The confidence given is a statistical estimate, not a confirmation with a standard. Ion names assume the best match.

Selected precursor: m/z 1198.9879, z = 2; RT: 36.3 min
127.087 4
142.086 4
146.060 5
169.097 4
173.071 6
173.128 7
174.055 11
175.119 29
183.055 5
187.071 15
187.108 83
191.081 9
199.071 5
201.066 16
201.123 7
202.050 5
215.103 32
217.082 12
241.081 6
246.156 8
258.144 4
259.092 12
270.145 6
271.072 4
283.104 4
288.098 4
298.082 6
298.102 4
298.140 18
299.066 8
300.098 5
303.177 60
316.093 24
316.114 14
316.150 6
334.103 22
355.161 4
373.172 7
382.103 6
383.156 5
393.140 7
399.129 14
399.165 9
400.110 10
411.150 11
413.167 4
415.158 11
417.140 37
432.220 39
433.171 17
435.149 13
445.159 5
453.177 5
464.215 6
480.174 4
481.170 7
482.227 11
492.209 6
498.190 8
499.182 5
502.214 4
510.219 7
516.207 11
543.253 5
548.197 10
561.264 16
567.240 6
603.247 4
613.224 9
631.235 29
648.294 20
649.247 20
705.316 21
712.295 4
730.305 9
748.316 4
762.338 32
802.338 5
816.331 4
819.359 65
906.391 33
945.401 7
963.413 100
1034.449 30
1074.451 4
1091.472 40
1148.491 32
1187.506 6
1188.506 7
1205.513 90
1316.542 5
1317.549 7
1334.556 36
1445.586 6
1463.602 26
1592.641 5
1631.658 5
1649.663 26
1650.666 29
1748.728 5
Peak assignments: 175.119 y1 +R, 246.156 y2 +A, 303.177 y3 +G, 432.220 y4 +E, 561.264 y5 +E, 648.294 y6 +S, 705.316 y7 +G, 762.338 y8 +G, 819.359 y9 +G, 906.391 y10 +S, 963.413 y11 +G, 1034.449 y12 +A, 1091.472 y13 +G, 1148.491 y14 +G, 1205.513 y15 +G, 1334.556 y16 +E, 1463.602 y17 +E, 1592.641 y18 +E, 1649.663 y19 +G, 1748.728 y20 +V, 215.103 b2 +DV, 433.171 b3 +W(diox), 548.197 b4 +D, 649.247 b5 +T, 748.316 b6 +V, 543.253 y5-H2O, 802.338 y9-NH3, 945.401 y11-H2O, 1074.451 y13-NH3, 1187.506 y15-H2O, 1316.542 y16-H2O, 1445.586 y17-H2O, 1631.658 y19-H2O, 816.331 y19-H2O²⁺, 415.158 b3-H2O, 631.235 b5-H2O, 730.305 b6-H2O, 187.108 a2, 173.128 internal TV-CO, 187.071 internal GE, 199.071 internal DT-H2O, 201.123 internal TV, 217.082 internal DT, 241.081 internal EE-H2O, 258.144 internal TVG, 259.092 internal EE, 298.102 internal GEE-H2O, 298.140 internal DTV-H2O, 316.114 internal GEE, 316.150 internal DTV, 334.103 internal W(diox)D, 373.172 internal DTVG, 417.140 internal W(diox)DT-H2O, 435.149 internal W(diox)DT, 445.159 internal GEEE, 1188.506 y15-H2O+i, 1317.549 y16-H2O+i, 1650.666 y19+i
First choice: DVW(diox)DTVGEEEGGGAGSGGGSEEGAR, fairly confident
Mods: dioxidation on W3 | Chemical formula: C94H141N29O45 | Precursor error: -1.0 ppm | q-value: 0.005 | Order taken from the database: D1-V2

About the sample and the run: Species sampled: Homo sapiens. Recorded for this sample: material: purified recombinant KIF1C-GFP with PTPN21 FERM domain; treatment: PTPN21 FERM domain; salt: 150 mM NaCl. Proteins were proteolysed with trypsin. Spectra were acquired on Orbitrap Fusion.